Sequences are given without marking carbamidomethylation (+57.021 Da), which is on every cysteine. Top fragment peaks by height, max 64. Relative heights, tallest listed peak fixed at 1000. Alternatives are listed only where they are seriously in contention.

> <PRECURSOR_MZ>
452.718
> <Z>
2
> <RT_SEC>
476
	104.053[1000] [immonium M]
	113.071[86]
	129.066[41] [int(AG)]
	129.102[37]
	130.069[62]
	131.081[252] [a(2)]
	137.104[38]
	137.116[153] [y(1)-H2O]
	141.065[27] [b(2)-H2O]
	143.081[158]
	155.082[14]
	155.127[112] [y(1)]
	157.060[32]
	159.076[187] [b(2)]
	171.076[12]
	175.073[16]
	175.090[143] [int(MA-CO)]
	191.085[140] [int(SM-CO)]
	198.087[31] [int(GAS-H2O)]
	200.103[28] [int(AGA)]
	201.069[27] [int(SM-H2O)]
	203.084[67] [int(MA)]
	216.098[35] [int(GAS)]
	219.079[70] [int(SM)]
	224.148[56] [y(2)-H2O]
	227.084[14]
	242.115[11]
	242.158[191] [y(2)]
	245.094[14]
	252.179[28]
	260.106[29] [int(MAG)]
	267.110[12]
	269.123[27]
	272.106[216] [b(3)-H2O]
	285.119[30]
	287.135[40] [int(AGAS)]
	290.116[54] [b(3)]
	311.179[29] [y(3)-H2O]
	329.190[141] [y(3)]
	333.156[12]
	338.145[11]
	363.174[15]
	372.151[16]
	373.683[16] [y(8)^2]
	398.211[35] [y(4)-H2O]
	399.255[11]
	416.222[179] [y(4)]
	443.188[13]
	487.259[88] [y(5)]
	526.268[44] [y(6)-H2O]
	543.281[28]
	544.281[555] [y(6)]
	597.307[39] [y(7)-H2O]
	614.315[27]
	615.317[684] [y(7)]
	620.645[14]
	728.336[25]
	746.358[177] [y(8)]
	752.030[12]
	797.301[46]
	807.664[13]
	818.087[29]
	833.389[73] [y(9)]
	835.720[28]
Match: ASMAGASSSK[Label:13C(6)15N(2)]
Confidence: 99%
Formula: C28[13C]6H61N9[15N]2O15S
From protein: Treacle protein (TCOF1, Q13428)
Species: Homo sapiens
Precursor neutral mass: 903.421 Da

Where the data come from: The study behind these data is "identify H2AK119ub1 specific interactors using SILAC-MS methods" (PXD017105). Sample organism: Homo sapiens. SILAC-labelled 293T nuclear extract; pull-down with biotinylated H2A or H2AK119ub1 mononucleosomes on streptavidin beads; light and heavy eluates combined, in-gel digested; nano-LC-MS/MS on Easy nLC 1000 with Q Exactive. Conditions of this sample: strain: HEK293T; material: nuclear extract pull-down; extract: mononucleosome pull-down, in-gel digest; bait: H2AK119ub1 mononucleosome and unmodified H2A mononucleosome mixed. Enzyme: trypsin. Acquisition details: instrument Q Exactive, fragmentation HCD.